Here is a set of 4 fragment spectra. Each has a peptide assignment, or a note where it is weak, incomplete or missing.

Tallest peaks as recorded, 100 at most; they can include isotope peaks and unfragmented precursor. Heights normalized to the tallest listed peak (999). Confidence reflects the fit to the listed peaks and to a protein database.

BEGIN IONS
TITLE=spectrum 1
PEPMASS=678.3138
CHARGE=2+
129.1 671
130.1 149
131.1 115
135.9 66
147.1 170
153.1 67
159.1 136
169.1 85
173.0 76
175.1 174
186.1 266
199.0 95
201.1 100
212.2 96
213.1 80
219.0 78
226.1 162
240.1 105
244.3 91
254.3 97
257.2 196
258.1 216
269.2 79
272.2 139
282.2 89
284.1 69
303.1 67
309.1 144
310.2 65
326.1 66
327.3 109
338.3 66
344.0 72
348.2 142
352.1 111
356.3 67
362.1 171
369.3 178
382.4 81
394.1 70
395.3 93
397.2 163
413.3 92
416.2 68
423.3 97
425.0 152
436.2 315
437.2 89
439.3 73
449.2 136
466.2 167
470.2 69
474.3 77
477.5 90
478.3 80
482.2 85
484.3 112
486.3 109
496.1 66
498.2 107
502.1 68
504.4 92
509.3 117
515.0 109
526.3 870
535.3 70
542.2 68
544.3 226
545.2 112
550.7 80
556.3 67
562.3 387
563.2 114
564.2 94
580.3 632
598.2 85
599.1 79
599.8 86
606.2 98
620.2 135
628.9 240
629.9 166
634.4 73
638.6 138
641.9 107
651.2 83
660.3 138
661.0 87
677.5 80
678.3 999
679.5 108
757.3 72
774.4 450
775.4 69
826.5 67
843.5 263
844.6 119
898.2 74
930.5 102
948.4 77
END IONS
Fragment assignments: 129.1 -> y1-H2O | 147.1 -> y1 | 159.1 -> b2 | 212.2 -> b3-H2O | 257.2 -> y2-H2O | 269.2 -> b4-H2O | 362.1 -> y3 | 397.2 -> b5-H2O | 449.2 -> y4 | 484.3 -> b6-H3PO4 | 526.3 -> y9-H2O^2+ | 556.3 -> b12-H3PO4^2+ | 562.3 -> y5 | 563.2 -> y5 13C | 774.4 -> y7 | 775.4 -> y7 13C | 843.5 -> y8-H3PO4 | 844.6 -> y8-H3PO4 13C
Candidate: GTAGKS(ph)PDLSSQK
ID confidence: confident
Also possible: n/a
Elemental formula: C52H91N16O24P; Bonds covered: 6 of 12; Order not fixed by the main ion series: G1-T2, A3-S6, P7-D8, S11-Q12

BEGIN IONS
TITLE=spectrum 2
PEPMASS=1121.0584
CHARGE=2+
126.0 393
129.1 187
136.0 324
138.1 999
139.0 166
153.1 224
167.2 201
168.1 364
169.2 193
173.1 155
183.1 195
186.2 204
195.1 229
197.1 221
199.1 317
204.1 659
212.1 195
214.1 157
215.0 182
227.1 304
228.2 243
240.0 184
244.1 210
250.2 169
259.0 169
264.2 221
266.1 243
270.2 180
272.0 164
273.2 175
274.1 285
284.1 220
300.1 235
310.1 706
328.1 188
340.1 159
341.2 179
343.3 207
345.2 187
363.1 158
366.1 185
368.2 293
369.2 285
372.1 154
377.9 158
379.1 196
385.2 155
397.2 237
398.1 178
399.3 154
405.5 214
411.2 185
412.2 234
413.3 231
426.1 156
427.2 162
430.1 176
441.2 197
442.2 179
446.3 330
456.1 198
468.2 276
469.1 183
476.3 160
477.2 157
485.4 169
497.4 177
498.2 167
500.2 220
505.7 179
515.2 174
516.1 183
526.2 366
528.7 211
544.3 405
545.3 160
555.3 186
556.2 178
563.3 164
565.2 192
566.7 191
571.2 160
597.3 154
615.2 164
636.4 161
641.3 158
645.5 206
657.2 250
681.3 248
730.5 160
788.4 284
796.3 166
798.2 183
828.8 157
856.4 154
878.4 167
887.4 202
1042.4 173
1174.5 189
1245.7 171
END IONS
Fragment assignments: -
Candidate: unknown

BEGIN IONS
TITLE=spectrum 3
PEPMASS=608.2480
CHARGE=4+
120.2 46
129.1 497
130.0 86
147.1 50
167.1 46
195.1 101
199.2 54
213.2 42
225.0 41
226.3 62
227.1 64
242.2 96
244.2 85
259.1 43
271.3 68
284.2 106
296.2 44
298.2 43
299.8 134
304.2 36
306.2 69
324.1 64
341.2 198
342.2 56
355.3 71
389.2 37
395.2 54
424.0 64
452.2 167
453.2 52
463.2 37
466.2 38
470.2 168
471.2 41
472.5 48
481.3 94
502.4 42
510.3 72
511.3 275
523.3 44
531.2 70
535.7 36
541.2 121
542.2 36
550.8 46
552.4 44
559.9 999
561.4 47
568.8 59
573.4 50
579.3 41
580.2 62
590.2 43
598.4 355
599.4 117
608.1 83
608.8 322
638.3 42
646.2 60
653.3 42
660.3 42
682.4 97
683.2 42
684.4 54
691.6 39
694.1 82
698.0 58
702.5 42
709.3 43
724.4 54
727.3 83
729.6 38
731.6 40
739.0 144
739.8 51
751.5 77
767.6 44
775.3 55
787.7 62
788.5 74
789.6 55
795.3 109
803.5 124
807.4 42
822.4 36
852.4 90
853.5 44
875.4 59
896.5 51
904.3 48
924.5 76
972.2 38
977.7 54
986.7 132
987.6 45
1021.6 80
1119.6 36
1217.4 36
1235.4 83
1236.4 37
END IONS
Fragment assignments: 129.1 -> y1-H2O | 147.1 -> y1 | 195.1 -> b3^2+ | 242.2 -> b2 | 284.2 -> y2 | 299.8 -> y6^2+ | 324.1 -> y3-NH3 | 341.2 -> y3 | 389.2 -> b3 | 452.2 -> y4-H2O | 470.2 -> y4 | 471.2 -> y4 13C | 502.4 -> b9-H3PO4^2+ | 541.2 -> y5 | 542.2 -> y5 13C | 573.4 -> b5-H3PO4 | 598.4 -> y6 | 599.4 -> y6 13C | 653.3 -> b5-H2O | 694.1 -> y13^2+ | 709.3 -> y7-H2O | 727.3 -> y7 | 739.0 -> b13-H3PO4^2+ | 803.5 -> b14-H3PO4^2+ | 852.4 -> b14^2+ | 896.5 -> b16-H3PO4^2+ | 1021.6 -> y18^2+
Candidate: LKFS(ph)DEEDGRDSDEEGAEGHK
ID confidence: likely
Also possible: LKFSDEEDGRDS(ph)DEEGAEGHK, unlikely
The doubt is over which residue is modified.

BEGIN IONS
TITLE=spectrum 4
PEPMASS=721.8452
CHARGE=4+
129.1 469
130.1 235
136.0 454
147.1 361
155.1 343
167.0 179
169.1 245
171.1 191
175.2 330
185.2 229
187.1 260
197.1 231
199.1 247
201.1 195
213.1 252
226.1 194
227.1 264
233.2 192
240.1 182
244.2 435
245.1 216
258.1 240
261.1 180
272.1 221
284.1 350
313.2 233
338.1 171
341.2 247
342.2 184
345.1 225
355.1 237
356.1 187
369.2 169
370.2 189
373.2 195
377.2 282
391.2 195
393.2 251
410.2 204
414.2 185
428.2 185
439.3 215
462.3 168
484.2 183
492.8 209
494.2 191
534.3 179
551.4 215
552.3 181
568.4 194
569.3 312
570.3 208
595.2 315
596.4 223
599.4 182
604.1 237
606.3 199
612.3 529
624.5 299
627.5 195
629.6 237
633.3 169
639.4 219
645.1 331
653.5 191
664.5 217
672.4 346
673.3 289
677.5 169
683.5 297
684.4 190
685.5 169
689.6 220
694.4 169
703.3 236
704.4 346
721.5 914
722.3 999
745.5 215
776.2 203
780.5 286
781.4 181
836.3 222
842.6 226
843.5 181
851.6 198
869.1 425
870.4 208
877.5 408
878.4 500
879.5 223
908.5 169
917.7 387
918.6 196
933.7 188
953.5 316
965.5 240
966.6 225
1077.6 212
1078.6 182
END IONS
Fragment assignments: 147.1 -> y1 | 199.1 -> a2 | 227.1 -> b2 | 345.1 -> y3 | 484.2 -> b4 | 612.3 -> y17^3+ or y18-H3PO4^3+ | 645.1 -> y18^3+ or y19-H3PO4^3+ | 878.4 -> y7 | 879.5 -> y7 13C | 917.7 -> y18-H3PO4^2+ or y17^2+ | 953.5 -> b9
Candidate: EPEQEGPSVPGEGSTVESLPRPLS(ph)PTK
ID confidence: probable
Also possible: n/a
Elemental formula: C120H195N32O48P; Bonds covered: 6 of 26; Order not fixed by the main ion series: E1-P2, E3-Q4, E5-V9, P10-P20, R21-S24, P25-T26

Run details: Organism of origin: Mus musculus. Analysis was carried out on Orbitrap Fusion Lumos. Fragment masses are of low resolution, good to about 0.5 m/z.